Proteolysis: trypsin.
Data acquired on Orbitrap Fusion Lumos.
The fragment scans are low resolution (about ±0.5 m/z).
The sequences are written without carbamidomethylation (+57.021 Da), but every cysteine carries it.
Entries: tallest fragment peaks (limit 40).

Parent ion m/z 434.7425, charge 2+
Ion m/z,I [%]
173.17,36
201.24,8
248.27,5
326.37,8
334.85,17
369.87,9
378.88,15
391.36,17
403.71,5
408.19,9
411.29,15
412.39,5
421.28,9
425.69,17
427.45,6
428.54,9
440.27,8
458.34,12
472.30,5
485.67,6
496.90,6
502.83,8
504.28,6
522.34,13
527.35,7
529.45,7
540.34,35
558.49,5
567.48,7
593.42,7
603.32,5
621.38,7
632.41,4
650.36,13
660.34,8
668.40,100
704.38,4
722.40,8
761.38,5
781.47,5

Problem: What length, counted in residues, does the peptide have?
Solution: Residues: 7.

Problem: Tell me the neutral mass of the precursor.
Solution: Using (m/z − 1.00728) × 2, the mass is 867.470 Da.

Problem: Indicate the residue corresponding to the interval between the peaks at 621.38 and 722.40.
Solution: Between the peaks lies a gap of 101.02, matching threonine (T), for which the residue mass is 101.05.

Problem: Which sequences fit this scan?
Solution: SLKEYTK
Match confidence: firm

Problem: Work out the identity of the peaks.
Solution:
m/z 173.17: a2
m/z 201.24: b2
m/z 248.27: y2
m/z 334.85: y5 2+
m/z 391.36: y6 2+
m/z 411.29: y3
m/z 412.39: y3 M+1
m/z 425.69: precursor-H2O 2+
m/z 440.27: b4-H2O
m/z 458.34: b4
m/z 522.34: y4-H2O
m/z 540.34: y4
m/z 593.42: a5
m/z 603.32: b5-H2O
m/z 621.38: b5
m/z 650.36: y5-H2O
m/z 668.40: y5
m/z 704.38: b6-H2O
m/z 722.40: b6
m/z 781.47: y6

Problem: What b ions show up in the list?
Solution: b2, b4, b5 and b6.

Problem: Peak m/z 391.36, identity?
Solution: The signal at m/z 391.36 is annotated y6 2+: the last 6 residues (LKEYTK), charge 2+.